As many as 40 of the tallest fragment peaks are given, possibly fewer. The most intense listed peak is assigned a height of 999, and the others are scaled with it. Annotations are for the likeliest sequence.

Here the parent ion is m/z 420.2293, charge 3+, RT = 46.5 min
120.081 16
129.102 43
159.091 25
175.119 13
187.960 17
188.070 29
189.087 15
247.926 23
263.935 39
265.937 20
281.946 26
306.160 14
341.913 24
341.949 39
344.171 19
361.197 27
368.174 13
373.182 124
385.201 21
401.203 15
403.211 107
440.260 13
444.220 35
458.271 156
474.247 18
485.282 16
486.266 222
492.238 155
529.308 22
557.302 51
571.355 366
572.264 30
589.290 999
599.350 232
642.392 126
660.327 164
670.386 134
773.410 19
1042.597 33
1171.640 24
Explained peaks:
y2	361.197
y3	492.238
y4	589.290
y5	660.327
y6	773.410
y8	1042.597
y9	1171.640
b3	373.182
b4	486.266
b5	599.350
b6	670.386
y2-NH3	344.171
y4-NH3	572.264
a2	189.087
a4	458.271
a5	571.355
a6	642.392
PMR internal	385.201
immonium W	159.091
Candidate: SERIIAPMRW [high, 99%]
Modified residues: none; Monoisotopic mass: 1257.6652 Da; Precursor mass error: +0.7 ppm; Explained intensity: 83%; Backbone bonds with an ion: 8 of 9; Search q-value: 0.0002; Organism: Homo sapiens; Precursor neutral mass: 1257.666 Da

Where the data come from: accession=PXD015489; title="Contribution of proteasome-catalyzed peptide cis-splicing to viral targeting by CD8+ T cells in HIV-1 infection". Source species: Homo sapiens. Sample details: strain: C8166; material: T cell line cells; treatment: uninfected; extract: HLA class I-bound peptides (W6/32 immunoprecipitation). Enzyme field: none; sample not digested. The mass spectrometer used for acquisition was Orbitrap Fusion Lumos.